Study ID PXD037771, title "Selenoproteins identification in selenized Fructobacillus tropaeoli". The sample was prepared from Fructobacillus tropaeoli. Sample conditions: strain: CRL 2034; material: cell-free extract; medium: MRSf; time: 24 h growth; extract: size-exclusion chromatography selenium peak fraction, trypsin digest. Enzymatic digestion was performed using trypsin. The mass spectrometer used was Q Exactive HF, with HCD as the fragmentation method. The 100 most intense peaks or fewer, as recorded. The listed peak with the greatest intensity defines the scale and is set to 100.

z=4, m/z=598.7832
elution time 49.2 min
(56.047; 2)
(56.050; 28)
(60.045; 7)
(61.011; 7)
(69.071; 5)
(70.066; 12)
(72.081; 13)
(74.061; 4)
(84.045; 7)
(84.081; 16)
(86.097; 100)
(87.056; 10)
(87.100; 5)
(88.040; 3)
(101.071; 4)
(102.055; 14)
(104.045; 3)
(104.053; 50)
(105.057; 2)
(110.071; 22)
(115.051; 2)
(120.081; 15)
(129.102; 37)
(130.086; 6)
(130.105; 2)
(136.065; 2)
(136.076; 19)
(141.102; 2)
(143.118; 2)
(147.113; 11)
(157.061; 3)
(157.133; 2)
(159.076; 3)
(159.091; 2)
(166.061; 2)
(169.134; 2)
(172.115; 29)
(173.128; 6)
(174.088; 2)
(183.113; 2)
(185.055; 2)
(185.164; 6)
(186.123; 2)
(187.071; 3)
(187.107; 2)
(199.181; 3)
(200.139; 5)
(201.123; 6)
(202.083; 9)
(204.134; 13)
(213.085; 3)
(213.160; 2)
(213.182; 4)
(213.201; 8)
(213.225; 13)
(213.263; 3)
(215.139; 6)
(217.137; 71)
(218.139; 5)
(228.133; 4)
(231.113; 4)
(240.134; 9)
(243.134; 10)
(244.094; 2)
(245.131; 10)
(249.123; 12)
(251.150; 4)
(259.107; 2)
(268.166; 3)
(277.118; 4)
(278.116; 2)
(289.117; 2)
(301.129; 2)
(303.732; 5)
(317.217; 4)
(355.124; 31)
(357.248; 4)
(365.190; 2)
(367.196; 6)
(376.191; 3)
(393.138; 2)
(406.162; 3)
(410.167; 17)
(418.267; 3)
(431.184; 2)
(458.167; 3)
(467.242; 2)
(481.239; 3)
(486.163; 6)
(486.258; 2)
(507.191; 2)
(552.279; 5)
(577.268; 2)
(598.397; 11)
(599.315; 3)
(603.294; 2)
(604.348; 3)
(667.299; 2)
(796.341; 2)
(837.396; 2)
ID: MIEFEKPDIHNIEEDANYGK [0.90]
PTMs: none
Error: -0.7 ppm
Intensity explained: 63%
Cleavages seen: 8 of 19
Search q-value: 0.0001
Protein match: DNA-directed RNA polymerase subunit alpha (rpoA, A0A3F3H3N8)
Location: 1-20
Taxon: Fructobacillus tropaeoli
Observed mass: 2391.104 Da
Order not fixed by the main ion series: M1-I2, E3-E13
Fragment matches: 147.113 = y1, 74.061 = y1^2+, 204.134 = y2, 367.196 = y3, 481.239 = y4, 552.279 = y5, 667.299 = y6, 796.341 = y7, 245.131 = b2, 129.102 = y1-H2O, 130.086 = y1-NH3, 186.123 = y2-H2O, 187.107 = y2-NH3, 217.137 = a2, 159.076 = DA-CO internal, 187.071 = DA internal, 200.139 = NI-CO internal, 213.085 = PD internal, 215.139 = IE-CO internal, 228.133 = NI internal, 243.134 = IE internal, 249.123 = EF-CO internal, 251.150 = IH internal, 259.107 = EF-H2O internal, 277.118 = EF internal, 365.190 = IHN internal, 406.162 = EFE internal, 577.268 = PDIHN internal, 70.066 = P immonium, 84.045 = E-H2O immonium, 84.081 = K-NH3 immonium, 86.097 = L/I immonium, 87.056 = N immonium, 88.040 = D immonium, 102.055 = E immonium, 104.053 = M immonium, 110.071 = H immonium, 120.081 = F immonium, 136.076 = Y immonium, 87.100 = L/I immonium 13C, 105.057 = M immonium 13C, 130.105 = y1-H2O 13C, 218.139 = a2 13C